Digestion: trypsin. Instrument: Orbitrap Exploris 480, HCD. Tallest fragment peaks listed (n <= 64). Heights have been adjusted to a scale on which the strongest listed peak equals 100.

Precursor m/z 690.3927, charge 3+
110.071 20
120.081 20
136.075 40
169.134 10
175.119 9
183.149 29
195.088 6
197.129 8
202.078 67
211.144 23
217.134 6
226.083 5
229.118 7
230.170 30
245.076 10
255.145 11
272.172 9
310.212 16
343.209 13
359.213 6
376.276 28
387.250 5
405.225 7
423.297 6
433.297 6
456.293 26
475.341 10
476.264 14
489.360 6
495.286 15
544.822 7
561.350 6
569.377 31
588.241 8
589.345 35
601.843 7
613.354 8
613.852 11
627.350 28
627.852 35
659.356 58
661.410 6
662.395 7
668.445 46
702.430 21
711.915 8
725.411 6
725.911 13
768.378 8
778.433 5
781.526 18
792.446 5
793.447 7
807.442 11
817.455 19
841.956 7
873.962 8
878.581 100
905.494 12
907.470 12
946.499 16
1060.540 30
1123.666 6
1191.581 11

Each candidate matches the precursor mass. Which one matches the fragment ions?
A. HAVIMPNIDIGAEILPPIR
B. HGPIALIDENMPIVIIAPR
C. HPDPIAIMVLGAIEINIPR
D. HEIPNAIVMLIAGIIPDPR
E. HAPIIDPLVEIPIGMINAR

Which one? B, HGPIALIDENMPIVIIAPR. Matched b and y ions by option: 1 for A, 19 for B, 2 for C, 3 for D and 2 for E.

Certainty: almost certain
Peak labels: 175.119 y1, 272.172 y2, 343.209 y3, 456.293 y4, 569.377 y5, 668.445 y6, 781.526 y7, 878.581 y8, 1123.666 y10, 195.088 b2, 405.225 b4, 476.264 b5, 589.345 b6, 702.430 b7, 817.455 b8, 946.499 b9, 1060.540 b10, 1191.581 b11, 807.442 b15++, 255.145 y2-NH3, 561.350 a6, 183.149 internal PI-CO, 211.144 internal PI, 229.118 internal ID, 245.076 internal DE, 310.212 internal PIV, 423.297 internal PIVI, 110.071 immonium H